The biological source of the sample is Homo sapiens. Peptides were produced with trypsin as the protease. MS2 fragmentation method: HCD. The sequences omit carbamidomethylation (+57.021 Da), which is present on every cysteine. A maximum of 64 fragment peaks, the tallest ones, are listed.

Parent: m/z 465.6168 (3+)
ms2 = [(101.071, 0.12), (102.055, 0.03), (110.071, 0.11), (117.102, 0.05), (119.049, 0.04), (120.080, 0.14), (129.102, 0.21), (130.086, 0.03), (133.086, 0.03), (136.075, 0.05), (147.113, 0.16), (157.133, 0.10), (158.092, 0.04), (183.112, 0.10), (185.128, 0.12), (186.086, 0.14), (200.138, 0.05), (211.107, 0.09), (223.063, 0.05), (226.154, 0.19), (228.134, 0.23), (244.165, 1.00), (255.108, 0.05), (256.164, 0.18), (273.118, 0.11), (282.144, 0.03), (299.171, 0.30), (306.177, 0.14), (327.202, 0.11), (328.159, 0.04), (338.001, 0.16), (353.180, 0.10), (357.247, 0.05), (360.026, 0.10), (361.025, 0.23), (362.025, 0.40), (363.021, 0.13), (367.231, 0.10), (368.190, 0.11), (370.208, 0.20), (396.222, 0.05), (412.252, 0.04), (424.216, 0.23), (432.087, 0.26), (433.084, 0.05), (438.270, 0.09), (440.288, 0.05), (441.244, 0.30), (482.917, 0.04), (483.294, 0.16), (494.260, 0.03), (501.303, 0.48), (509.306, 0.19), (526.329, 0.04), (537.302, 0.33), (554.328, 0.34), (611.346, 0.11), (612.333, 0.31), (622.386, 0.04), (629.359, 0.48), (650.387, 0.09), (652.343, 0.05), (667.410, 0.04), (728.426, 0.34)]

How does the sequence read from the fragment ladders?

Given a precursor m/z of 465.6168 and a charge of 3+, the neutral mass equals 1393.829 Da.

The y-ion series, read from the C-terminus, with a start of 19.018 (water plus a proton):
y1 147.113: +128.095 = K
y2 244.165: +97.052 = P
y3 357.247: +113.082 = L/I
y5 501.303: +144.056 = a gap that could be G + S
y6 629.359: +128.056 = Q
y7 728.426: +99.067 = V
Gap between the last y ion and the whole peptide (MH+): 666.41 = residues not identified by this step

Starting from a proton (1.007), the b series reads from the N-terminus:
b2 228.134: +227.127 = a gap that could be A + R, or L/I + N, or Q + V
b3 299.171: +71.037 = A
b4 412.252: +113.081 = L/I
b5 483.294: +71.042 = A
b6 554.328: +71.034 = A
b7 667.410: +113.082 = L/I

Putting the steps together: {227.127}ALAALVQ{144.056}LPK. This is not a full sequence. Leu and Ile weigh the same, so both are written L.

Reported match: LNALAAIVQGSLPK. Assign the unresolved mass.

227.127 = LN (calculated 227.127)
144.056 = GS (calculated 144.053)
Whole peptide: calculated 1393.829 Da, measured 1393.829.

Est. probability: 99%
Fragment matches: imm. Q 101.071, y_1-H2O+ 129.102, y_1-NH3+ 130.086, y_1+ 147.113, AL-CO internal 157.133, NA-CO internal 158.092, AL internal 185.128, NA internal 186.086, a_2+ 200.138, b_2-NH3+ 211.107, y_2-H2O+ 226.154, b_2+ 228.134, y_2+ 244.165, QGS-H2O internal 255.108, ALA internal 256.164, QGS internal 273.118, b_3-NH3+ 282.144, b_3+ 299.171, y_6-H2O++ 306.177, ALAA internal 327.202, y_3+ 357.247, NALA internal 370.208, b_4+ 412.252, b_5+ 483.294, y_5+ 501.303, a_6+ 526.329, b_6-NH3+ 537.302, b_6+ 554.328, y_6-H2O+ 611.346, y_6-NH3+ 612.333, y_6+ 629.359, b_7-NH3+ 650.387, b_7+ 667.410, y_7+ 728.426